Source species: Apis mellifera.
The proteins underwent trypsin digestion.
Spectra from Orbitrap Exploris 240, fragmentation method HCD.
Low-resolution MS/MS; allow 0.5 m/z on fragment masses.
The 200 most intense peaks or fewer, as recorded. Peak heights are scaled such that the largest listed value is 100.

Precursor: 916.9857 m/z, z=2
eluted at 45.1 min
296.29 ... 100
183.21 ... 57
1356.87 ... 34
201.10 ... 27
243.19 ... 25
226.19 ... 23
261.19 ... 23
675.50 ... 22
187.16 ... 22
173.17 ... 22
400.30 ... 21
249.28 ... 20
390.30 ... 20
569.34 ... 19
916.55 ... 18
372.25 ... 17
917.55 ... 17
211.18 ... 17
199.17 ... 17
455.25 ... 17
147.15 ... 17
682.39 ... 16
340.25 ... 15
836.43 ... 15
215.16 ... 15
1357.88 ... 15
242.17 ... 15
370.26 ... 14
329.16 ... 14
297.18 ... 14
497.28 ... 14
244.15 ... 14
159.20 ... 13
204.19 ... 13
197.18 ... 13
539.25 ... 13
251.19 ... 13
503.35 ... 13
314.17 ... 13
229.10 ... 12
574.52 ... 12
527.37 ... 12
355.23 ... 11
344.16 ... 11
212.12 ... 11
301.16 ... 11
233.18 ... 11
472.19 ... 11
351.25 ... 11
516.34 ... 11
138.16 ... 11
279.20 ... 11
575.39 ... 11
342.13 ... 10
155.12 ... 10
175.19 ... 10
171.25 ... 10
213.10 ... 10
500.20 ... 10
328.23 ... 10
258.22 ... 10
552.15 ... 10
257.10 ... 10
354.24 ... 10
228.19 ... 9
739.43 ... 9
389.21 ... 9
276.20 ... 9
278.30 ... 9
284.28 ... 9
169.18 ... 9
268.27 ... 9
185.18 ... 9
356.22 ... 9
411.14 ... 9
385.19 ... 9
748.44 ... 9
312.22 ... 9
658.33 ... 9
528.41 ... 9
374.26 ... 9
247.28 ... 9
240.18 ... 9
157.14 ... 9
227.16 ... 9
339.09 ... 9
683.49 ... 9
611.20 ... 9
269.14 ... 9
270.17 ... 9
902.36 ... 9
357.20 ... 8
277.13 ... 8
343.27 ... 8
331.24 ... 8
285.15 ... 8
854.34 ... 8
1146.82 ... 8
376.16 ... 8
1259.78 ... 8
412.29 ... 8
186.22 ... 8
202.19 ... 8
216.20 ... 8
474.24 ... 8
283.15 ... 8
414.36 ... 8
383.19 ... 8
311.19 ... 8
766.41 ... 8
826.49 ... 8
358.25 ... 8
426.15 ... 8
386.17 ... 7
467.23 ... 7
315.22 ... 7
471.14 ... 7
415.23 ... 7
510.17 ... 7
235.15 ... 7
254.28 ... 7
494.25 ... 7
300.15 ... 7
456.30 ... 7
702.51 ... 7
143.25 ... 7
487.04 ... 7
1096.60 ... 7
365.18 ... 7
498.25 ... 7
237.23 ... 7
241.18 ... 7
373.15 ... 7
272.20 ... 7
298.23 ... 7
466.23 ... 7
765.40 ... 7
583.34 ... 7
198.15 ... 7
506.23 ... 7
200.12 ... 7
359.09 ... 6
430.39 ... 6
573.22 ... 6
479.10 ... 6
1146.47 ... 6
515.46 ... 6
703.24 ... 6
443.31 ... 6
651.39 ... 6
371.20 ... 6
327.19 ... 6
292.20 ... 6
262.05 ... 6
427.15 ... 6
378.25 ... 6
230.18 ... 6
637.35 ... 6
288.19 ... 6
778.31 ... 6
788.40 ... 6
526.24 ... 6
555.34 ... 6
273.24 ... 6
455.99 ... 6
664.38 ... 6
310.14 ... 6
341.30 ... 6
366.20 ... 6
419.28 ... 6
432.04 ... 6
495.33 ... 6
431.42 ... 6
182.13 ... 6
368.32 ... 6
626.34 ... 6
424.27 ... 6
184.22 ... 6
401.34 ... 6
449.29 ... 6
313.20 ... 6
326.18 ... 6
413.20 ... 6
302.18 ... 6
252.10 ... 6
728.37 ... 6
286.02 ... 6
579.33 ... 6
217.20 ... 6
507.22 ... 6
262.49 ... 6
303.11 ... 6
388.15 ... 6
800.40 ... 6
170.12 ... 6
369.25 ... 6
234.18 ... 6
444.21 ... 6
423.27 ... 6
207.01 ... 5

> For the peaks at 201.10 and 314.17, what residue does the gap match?
The spacing of 113.07 matches leucine or isoleucine (L/I), whose residue mass is 113.08.

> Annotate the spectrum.
y1+ at 147.15, a2+ at 173.17, b2-H2O+ at 183.21, b2+ at 201.10, y2-H2O+ at 243.19, y2+ at 261.19, b3-H2O+ at 296.29, b3+ at 314.17, y3-H2O+ at 372.25, y3+ at 390.30, a4+ at 449.29, y4+ at 503.35, y5+ or b5+ at 574.52, y6+ at 675.50, y8+ at 902.36, y12+ at 1356.87, y12+ M+1 at 1357.88

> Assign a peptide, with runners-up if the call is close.
VTLYPLEDNITAIENK - 0.99

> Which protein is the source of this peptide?
Metaxin-1 (LOC551902, A0A7M7MUM3), residues 150 to 165.